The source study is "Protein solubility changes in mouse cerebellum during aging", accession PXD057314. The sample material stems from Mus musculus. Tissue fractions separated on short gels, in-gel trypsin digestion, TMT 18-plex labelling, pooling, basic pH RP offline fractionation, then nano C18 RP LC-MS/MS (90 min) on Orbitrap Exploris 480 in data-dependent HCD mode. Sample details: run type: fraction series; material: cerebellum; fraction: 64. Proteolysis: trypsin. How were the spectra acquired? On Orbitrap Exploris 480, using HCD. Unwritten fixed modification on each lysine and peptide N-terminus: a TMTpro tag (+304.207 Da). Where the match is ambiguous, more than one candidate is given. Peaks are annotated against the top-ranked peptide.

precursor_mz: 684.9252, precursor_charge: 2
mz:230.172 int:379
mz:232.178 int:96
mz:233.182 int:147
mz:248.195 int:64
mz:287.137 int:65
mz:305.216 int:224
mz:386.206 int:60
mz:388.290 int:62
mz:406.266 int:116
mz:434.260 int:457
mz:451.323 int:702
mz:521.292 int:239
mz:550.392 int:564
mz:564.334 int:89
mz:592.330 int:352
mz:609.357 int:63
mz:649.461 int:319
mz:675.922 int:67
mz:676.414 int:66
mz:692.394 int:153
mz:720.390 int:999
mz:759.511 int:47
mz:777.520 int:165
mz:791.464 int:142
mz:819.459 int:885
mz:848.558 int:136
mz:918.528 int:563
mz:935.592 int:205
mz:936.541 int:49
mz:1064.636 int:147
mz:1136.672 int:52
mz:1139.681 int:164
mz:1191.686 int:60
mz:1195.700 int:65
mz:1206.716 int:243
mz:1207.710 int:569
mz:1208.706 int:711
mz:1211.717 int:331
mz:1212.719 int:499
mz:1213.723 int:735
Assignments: {"287.137": "int SAQ", "305.216": "tag ion", "386.206": "int SAQV", "406.266": "a1", "434.260": "b1", "451.323": "y1", "521.292": "b2", "550.392": "y2", "564.334": "a3", "592.330": "b3", "649.461": "y3", "675.922": "p-18^2", "676.414": "p-17^2", "692.394": "a4", "720.390": "b4", "759.511": "y4-18", "777.520": "y4", "791.464": "a5", "819.459": "b5", "848.558": "y5", "918.528": "b6", "935.592": "y6"}
Best candidate: ESAQVVK (confidence 99%)
Theoretical neutral mass: 1367.8270 Da
Precursor mass error: +6.5 ppm
Bond coverage: 6 of 6
Source protein: Adenylate cyclase type 3 (Adcy3, Q8VHH7)
Organism: Mus musculus
Order not shown by the fragments: none